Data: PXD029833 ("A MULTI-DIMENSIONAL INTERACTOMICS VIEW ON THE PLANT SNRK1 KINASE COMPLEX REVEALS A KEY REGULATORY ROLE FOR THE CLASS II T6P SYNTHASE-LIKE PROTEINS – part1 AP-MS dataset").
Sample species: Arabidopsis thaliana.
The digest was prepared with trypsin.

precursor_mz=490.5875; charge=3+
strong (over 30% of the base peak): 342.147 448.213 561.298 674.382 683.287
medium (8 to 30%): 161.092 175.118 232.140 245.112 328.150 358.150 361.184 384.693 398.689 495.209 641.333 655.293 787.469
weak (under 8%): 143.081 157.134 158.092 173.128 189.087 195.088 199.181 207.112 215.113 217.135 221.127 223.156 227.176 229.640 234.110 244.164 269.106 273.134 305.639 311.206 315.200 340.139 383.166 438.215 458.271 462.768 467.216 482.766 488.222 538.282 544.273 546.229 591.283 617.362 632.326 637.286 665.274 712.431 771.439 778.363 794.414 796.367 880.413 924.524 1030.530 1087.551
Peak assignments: 158.092 -> y1-NH3; 161.092 -> a2; 175.118 -> y1; 189.087 -> b2; 195.088 -> int HG; 199.181 -> int II-CO; 215.113 -> y2-NH3; 227.176 -> int II; 232.140 -> y2; 342.147 -> b6++; 358.150 -> int HGY; 361.184 -> y3; 383.166 -> b4; 398.689 -> b7++; 448.213 -> y4; 462.768 -> y8++; 495.209 -> int HGYH; 544.273 -> y5-NH3; 546.229 -> b5; 561.298 -> y5; 632.326 -> y11-H2O++; 641.333 -> y11++; 655.293 -> a6; 665.274 -> b6-H2O; 674.382 -> y6; 683.287 -> b6; 778.363 -> b7-H2O; 787.469 -> y7; 796.367 -> b7; 924.524 -> y8
Candidate: STHGYHIILSEGR
Confidence in the match: very strong, 99%
Next best: none in contention
Mods: none | Theoretical neutral mass: 1468.7423 Da | Error: -1.1 ppm | Matched intensity: 77% | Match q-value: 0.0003 | Observed mass: 1468.741 Da